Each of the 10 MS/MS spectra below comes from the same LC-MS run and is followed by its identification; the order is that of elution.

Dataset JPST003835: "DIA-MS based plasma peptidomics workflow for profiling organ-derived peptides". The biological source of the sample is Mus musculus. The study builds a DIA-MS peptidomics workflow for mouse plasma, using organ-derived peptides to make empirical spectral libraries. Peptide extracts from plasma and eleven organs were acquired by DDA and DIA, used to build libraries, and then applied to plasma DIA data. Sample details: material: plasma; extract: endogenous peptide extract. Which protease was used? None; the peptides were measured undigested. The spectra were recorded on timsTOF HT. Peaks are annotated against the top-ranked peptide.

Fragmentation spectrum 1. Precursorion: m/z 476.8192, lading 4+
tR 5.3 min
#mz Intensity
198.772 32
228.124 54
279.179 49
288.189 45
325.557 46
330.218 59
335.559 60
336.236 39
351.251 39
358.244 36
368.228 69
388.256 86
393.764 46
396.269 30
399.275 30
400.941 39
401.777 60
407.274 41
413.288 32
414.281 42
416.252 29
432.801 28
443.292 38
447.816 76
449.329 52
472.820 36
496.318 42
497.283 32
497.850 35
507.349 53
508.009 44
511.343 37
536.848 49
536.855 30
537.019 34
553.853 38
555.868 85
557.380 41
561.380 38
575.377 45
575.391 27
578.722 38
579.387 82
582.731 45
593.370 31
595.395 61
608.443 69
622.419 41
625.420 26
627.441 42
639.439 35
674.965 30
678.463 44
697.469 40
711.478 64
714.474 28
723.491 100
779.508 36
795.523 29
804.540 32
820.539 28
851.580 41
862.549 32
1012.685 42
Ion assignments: 358.24 (y7(2+)), 388.26 (y4), 393.76 (y8(2+)), 443.29 (y9(2+)), 507.35 (y10(2+)), 555.87 (y11(2+)), 578.72 (y17(3+)), 595.40 (b6)
Likeliest peptide: AVKPKAAKPKVAKAKKVAA 0.90

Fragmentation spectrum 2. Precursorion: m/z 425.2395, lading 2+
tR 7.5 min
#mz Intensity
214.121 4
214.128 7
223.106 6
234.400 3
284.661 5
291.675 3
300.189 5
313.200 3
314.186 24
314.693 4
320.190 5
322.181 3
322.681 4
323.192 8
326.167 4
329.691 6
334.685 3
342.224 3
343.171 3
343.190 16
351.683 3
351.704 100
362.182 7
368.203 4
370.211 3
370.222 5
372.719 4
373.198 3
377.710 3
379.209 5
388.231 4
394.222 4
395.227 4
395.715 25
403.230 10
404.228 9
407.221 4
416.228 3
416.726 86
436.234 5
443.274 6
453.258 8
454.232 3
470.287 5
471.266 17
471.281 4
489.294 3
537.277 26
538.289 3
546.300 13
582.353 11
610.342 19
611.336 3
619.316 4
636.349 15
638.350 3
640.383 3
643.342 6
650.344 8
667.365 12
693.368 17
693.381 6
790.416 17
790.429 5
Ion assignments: 214.13 (b2), 223.11 (y2), 313.20 (b3), 314.19 (b6(2+)), 342.22 (a4), 362.18 (y3-NH3), 370.22 (b4), 379.21 (y3), 416.23 (parent-H2O(2+)), 416.73 (parent-NH3(2+)), 443.27 (a5), 453.26 (b5-H2O), 471.27 (b5), 537.28 (y5), 610.34 (b6-NH3), 619.32 (y6-NH3), 636.35 (y6), 667.37 (b7-NH3), 693.37 (y7)
Likeliest peptide: RGVGTRGF 0.99

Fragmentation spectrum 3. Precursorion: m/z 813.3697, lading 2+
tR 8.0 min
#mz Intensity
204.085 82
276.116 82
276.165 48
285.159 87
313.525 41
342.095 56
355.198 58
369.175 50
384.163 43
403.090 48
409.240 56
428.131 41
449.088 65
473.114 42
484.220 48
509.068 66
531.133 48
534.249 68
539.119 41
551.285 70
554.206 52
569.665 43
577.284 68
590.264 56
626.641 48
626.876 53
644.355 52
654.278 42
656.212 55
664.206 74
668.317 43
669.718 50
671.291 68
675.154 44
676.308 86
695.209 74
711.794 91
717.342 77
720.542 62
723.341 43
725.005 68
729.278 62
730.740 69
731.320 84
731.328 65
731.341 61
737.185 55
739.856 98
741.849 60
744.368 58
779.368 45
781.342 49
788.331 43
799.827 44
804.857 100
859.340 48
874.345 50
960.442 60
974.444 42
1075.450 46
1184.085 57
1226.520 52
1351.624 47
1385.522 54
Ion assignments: 276.12 (y2), 285.16 (b3), 534.25 (y4-NH3), 551.29 (y4), 671.29 (y11(2+)), 731.33 (b13-NH3(2+)), 781.34 (y6), 804.86 (parent-NH3(2+)), 960.44 (b9), 1075.45 (b10)
Likeliest peptide: NAVSSEEKDDFKQE 0.90

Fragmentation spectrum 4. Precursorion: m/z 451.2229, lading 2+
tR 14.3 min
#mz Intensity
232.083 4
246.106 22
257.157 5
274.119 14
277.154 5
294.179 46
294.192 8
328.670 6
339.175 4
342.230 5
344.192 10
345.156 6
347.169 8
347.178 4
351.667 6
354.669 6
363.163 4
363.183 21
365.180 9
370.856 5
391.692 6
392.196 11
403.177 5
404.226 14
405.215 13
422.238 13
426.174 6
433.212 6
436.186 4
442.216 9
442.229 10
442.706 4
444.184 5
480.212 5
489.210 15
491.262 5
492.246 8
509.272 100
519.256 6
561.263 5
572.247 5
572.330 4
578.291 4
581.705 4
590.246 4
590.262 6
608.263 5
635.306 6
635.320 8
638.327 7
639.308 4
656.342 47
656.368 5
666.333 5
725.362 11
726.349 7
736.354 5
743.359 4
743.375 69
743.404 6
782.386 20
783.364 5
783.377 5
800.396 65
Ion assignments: 246.11 (b3), 277.15 (y2-NH3), 294.18 (y2), 328.67 (y5(2+)), 344.19 (internal-SQK), 345.16 (internal-FSQ-H2O), 363.16 (internal-FSQ), 363.18 (y6-H2O(2+)), 391.69 (y7-H2O(2+)), 404.23 (y3-H2O), 405.22 (y3-NH3), 422.24 (y3), 442.22 (parent-H2O(2+)), 442.71 (parent-NH3(2+)), 480.21 (b5), 491.26 (y4-H2O), 492.25 (y4-NH3), 509.27 (y4), 590.26 (b6-H2O), 608.26 (b6), 638.33 (y5-H2O), 639.31 (y5-NH3), 656.34 (y5), 725.36 (y6-H2O), 726.35 (y6-NH3), 736.35 (b7), 743.38 (y6), 782.39 (y7-H2O), 783.36 (y7-NH3), 800.40 (y7)
Likeliest peptide: TGSFSQKF 0.99

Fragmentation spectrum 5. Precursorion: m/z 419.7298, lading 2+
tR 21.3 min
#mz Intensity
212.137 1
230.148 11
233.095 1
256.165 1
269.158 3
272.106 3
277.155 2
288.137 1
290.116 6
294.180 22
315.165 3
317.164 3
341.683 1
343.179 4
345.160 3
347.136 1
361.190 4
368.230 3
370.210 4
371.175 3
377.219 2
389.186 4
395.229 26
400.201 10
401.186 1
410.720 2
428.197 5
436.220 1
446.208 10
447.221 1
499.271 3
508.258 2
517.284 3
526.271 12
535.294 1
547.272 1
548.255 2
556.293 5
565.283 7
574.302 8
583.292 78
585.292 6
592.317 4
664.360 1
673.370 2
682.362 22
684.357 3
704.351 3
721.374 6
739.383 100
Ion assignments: 212.14 (internal-TK-H2O), 230.15 (internal-TK), 233.10 (internal-MT), 256.17 (b3), 272.11 (internal-GMT-H2O), 277.16 (y2-NH3), 288.14 (internal-VGM), 290.12 (internal-GMT), 294.18 (y2), 341.68 (y6(2+)), 345.16 (internal-GVGM), 361.19 (y7-H2O(2+)), 377.22 (y3-H2O), 389.19 (internal-VGMT), 395.23 (y3), 410.72 (parent-H2O(2+)), 508.26 (y4-H2O), 526.27 (y4), 565.28 (y5-H2O), 583.29 (y5), 664.36 (y6-H2O), 673.37 (b7), 682.36 (y6), 721.37 (y7-H2O), 739.38 (y7)
Likeliest peptide: VGVGMTKF 0.99

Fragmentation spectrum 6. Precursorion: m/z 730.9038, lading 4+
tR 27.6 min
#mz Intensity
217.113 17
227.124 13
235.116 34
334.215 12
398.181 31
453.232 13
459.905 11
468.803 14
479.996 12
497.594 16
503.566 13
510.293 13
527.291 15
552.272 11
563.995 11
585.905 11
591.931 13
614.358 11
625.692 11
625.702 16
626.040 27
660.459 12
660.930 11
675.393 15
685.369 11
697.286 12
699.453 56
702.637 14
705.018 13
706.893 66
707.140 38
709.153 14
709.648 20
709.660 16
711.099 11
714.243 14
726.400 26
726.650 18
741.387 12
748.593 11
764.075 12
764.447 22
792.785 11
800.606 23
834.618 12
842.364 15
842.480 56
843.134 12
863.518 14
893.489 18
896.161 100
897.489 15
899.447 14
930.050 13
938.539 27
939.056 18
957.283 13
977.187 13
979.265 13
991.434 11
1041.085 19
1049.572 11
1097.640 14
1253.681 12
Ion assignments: 217.11 (b2-H2O), 235.12 (b2), 398.18 (b3), 625.70 (y15(3+)), 626.04 (y15(3+)+i), 699.45 (y6), 726.40 (parent-H2O(4+)), 726.65 (parent-NH3(4+)), 741.39 (b18(3+)), 792.79 (y20(3+)), 896.16 (y22(3+)), 897.49 (b22(3+)), 899.45 (b8), 1253.68 (y21-NH3(2+))
Likeliest peptide: PHYFSPIGFPHKRPHFLYPKSRLV 0.90

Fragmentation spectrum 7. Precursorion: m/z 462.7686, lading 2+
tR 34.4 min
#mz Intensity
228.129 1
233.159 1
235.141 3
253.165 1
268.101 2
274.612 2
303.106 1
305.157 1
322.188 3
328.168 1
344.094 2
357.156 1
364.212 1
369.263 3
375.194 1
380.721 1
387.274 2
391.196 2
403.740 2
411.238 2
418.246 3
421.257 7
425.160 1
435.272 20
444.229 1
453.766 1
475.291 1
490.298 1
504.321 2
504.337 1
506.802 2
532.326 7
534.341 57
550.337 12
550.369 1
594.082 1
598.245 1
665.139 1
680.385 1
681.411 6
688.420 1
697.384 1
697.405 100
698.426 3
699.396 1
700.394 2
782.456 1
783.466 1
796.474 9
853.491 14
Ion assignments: 322.19 (y2), 369.26 (internal-VLR), 391.20 (b4), 418.25 (y3-NH3), 435.27 (y3), 453.77 (parent-H2O(2+)), 475.29 (internal-VYVL), 532.33 (internal-YVLR), 534.34 (y4), 680.39 (y5-NH3), 697.41 (y5), 796.47 (y6), 853.49 (y7)
Likeliest peptide: AGVYVLRF 0.99

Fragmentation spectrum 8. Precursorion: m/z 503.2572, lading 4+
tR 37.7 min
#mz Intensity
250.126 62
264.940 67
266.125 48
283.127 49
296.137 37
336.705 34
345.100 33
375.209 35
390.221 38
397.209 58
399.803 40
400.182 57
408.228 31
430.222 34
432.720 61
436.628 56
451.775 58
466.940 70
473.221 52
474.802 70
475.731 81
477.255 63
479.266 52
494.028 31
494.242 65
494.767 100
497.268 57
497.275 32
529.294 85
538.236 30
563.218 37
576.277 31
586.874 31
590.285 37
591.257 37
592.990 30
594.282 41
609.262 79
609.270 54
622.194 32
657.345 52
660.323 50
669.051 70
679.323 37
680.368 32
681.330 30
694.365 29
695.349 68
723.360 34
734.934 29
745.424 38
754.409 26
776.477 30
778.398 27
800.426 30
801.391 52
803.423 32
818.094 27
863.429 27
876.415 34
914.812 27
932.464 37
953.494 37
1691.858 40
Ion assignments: 266.13 (b3), 430.22 (y13(3+)), 475.73 (y9(2+)), 477.26 (y4), 494.24 (b5), 497.27 (internal-PGALSA), 591.26 (b6-H2O), 609.26 (b6), 657.35 (b14-H2O(2+)), 679.32 (y6), 801.39 (b8-H2O), 863.43 (y8), 876.42 (b9), 932.46 (y9-H2O)
Likeliest peptide: AGHLDDLPGALSALSDLHAH 0.90

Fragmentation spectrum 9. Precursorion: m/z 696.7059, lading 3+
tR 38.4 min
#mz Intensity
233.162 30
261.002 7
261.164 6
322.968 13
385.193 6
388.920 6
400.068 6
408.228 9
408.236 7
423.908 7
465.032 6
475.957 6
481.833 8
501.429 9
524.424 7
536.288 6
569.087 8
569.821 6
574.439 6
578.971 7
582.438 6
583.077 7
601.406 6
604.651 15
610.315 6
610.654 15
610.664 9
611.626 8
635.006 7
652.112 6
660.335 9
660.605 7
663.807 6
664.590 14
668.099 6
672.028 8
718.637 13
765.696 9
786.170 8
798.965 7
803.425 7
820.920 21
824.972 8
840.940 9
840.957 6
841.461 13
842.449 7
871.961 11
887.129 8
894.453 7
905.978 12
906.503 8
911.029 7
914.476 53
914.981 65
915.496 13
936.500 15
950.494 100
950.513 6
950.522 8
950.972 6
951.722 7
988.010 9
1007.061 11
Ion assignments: 233.16 (a2), 261.16 (b2), 408.23 (b3), 610.32 (y13-H2O(2+)), 840.94 (y16(2+)), 905.98 (b16-H2O(2+)), 914.48 (y17(2+)), 914.98 (b16(2+)), 915.50 (y9), 950.49 (b17(2+)), 988.01 (y18(2+))
Likeliest peptide: LFFWTRPAPGRLPSDSALG 0.90

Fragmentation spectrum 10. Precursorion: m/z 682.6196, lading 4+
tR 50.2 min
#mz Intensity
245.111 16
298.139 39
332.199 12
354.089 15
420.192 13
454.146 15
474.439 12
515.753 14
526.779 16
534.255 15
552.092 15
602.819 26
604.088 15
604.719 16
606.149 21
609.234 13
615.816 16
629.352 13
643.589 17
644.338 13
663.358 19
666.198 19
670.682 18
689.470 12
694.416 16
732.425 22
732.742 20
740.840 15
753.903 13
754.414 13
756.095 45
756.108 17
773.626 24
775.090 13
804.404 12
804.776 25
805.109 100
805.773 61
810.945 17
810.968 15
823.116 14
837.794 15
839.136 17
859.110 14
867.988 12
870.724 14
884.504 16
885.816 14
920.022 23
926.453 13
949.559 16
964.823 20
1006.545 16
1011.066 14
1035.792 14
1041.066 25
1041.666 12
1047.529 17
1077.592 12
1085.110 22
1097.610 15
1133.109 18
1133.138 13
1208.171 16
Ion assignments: 245.11 (y2), 298.14 (b3-H2O), 534.26 (b5), 753.90 (y12(2+)), 804.78 (y20(3+)), 837.79 (y21(3+)), 1041.07 (y17(2+)), 1097.61 (y18(2+)), 1133.14 (y19(2+))
Likeliest peptide: DTVFALANYILFKGKWKKPFDPE 0.90